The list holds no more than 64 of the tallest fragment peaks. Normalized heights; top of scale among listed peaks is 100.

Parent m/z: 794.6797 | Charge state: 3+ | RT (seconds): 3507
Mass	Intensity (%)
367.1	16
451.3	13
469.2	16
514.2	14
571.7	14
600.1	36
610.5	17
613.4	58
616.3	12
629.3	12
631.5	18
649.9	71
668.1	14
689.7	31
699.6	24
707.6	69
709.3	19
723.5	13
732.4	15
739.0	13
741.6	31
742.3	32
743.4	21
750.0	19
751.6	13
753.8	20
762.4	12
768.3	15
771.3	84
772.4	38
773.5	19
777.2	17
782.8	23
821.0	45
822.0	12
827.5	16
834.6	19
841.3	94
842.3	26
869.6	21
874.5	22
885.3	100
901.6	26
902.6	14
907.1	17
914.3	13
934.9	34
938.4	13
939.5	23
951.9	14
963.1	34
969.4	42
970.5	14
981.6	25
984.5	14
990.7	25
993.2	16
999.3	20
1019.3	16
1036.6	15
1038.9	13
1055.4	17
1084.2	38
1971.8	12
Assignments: {"469.2": "y3", "600.1": "y4", "649.9": "y11²⁺", "707.6": "y12²⁺", "771.3": "y13²⁺", "821.0": "y14²⁺", "885.3": "y15²⁺", "934.9": "y16²⁺", "999.3": "y17²⁺", "514.2": "b5", "613.4": "b6", "742.3": "b7", "841.3": "b8", "969.4": "b9", "571.7": "b11²⁺", "741.6": "b14²⁺", "827.5": "b16²⁺", "768.3": "y6-H2O", "762.4": "y13-H2O²⁺", "367.1": "b4-H2O", "732.4": "b14-H2O²⁺", "451.3": "y7²⁺ or y3-H2O", "842.3": "b8 M+1", "970.5": "b9 M+1"}
What it could be:
* ELAAEVEVQDGPNEDGEMFM[Oxidation]R (55%)
* ELAAEVEVQDGPNEDGEM[Oxidation]FMR (45%)
Measured neutral mass: 2381.017 Da

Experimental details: Source species: Homo sapiens. Sample conditions: strain: RERF-LC-KJ; material: cells; health: lung adenocarcinoma. Digest: trypsin. Instrument: LTQ Orbitrap; fragmentation: CID. MS2 resolution: low (0.5 m/z tolerance).